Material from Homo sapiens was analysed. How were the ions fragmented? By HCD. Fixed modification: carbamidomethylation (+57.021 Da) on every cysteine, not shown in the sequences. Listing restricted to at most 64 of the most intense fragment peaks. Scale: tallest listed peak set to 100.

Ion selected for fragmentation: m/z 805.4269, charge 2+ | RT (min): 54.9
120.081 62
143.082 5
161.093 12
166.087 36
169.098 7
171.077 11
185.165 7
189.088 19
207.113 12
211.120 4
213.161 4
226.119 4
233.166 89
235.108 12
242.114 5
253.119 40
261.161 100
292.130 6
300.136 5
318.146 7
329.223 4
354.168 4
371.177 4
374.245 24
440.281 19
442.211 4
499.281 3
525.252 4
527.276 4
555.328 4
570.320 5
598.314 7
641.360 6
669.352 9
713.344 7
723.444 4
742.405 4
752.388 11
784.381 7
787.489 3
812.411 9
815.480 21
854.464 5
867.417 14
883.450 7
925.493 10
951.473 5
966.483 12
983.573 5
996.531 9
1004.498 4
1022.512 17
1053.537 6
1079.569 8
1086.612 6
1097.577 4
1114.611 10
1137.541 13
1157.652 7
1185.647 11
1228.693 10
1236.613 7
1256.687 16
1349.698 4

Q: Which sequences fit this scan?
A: LFIVDARPAMAATSF (prob. 99%)

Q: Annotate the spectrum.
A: y1+ at 166.09, y2+ at 253.12, y3+ at 354.17, y9+ at 951.47, y10+ at 1022.51, y11+ at 1137.54, y12+ at 1236.61, y13+ at 1349.70, b2+ at 261.16, b3+ at 374.25, b7+ at 815.48, b9+ at 983.57, b10+ at 1114.61, b11+ at 1185.65, b12+ at 1256.69, y2-H2O+ at 235.11, y10-H2O+ at 1004.50, b10-NH3+ at 1097.58, a2+ at 233.17, a7+ at 787.49, a10+ at 1086.61, a11+ at 1157.65, a12+ at 1228.69, int. AA at 143.08, int. TS-CO at 161.09, int. PA at 169.10, int. TS-H2O at 171.08, int. IV-CO at 185.17, int. TS at 189.09, int. IV at 213.16, int. PAMA at 371.18, int. PAMAA at 442.21, immonium F at 120.08

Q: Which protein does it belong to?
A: NSFL1 cofactor p47 (NSFL1C, Q9UNZ2), residues 323 to 337.

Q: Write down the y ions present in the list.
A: y1, y2, y3, y9, y10, y11, y12 and y13.